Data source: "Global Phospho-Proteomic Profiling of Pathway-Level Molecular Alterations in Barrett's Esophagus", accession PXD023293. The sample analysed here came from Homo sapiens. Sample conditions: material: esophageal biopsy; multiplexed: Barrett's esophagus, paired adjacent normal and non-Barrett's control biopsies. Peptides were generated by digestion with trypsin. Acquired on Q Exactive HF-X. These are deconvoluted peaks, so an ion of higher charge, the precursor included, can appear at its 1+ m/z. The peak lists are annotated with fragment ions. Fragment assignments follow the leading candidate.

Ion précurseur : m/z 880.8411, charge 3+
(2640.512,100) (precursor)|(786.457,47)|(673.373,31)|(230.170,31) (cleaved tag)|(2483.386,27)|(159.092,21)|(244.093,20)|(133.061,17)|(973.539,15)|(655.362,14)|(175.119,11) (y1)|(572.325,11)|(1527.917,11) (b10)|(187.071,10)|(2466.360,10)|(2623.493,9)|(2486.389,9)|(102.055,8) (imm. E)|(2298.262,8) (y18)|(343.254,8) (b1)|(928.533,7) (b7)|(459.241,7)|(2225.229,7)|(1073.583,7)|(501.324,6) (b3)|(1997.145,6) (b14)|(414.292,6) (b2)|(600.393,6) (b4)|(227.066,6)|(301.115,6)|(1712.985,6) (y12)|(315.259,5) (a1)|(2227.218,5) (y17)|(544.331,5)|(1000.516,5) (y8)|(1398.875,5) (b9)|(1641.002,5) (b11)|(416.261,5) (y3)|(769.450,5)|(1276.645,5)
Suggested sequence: [TMT6plex]-LASVAQELK[TMT6plex]EINQNVEIQR
Estimated confidence: secure, 99%
Error: +0.1 ppm
Source protein: Protein bicaudal D homolog 2 (BICD2, Q8TD16)
Residues: 142-160
Protein's organism: Homo sapiens
Precursor neutral mass: 2639.501 Da
Stretches of unproven order: A5-E7, L8-K9, N12-N14, V15-E16, I17-Q18